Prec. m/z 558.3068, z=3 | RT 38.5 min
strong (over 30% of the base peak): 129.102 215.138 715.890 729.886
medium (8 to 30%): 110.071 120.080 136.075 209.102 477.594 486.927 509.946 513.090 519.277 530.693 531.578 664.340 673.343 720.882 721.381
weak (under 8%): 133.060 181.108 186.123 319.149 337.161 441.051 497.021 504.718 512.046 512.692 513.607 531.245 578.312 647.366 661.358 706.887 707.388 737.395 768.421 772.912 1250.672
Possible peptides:
* HAQVTWHKRGGSLPV | 0.90
Modified residues: none
Monoisotopic mass: 1671.8958 Da
Precursor error: +1.7 ppm
Share of listed intensity explained: 49%
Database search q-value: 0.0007
Protein match: Basement membrane-specific heparan sulfate proteoglycan core protein (HSPG2, P98160)
Position in protein: 2369-2383
Taxon: Homo sapiens
Order not shown by the fragments: V4-S12, P14-V15
Assigned peaks:
* 110.07 = H immonium
* 181.11 = a2
* 209.10 = b2
* 215.14 = y2
* 319.15 = b3-18
* 337.16 = b3
* 664.34 = b12-18^2
* 673.34 = b12^2
* 720.88 = b13-18^2
* 721.38 = b13-18^2 M+1
* 729.89 = b13^2
* 768.42 = y14^2

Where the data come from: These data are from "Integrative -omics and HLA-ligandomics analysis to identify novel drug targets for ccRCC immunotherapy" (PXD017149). The sample originates from Homo sapiens. The sample: material: tumor tissue; clinical group: clear cell renal cell carcinoma; extract: HLA class II peptides (Tü39 and L243 immunoprecipitation). The peptides were measured without protease digestion. Precursors were fragmented using HCD; instrument: LTQ Orbitrap.